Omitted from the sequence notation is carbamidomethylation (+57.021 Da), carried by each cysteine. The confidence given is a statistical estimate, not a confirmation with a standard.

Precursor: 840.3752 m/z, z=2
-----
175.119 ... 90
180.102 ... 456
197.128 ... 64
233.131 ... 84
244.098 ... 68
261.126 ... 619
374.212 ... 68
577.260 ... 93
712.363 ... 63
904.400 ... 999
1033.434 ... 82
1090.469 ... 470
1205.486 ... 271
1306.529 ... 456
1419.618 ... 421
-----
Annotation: y(1) 175.119; y(5) 577.260; y(8) 904.400; y(9) 1033.434; y(10) 1090.469; y(11) 1205.486; y(12) 1306.529; y(13) 1419.618; b(2) 261.126; b(3) 374.212; b(2)-CH4SO 197.128; a(2) 233.131
Candidates:
* IM(+15.99)LTDGEPTEGETDR, very high, 99%
PTMs: oxidation on M2
Precursor error: +0.1 ppm
Share of listed intensity explained: 86%
Bond coverage: 8 of 14
Measured neutral mass: 1678.736 Da
Specificity: one end was not made by the enzyme
Residues whose order the peaks leave open: I1-M2, P8-E10, G11-D14

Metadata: The peptides result from digestion with trypsin. Data acquired on Q Exactive Plus.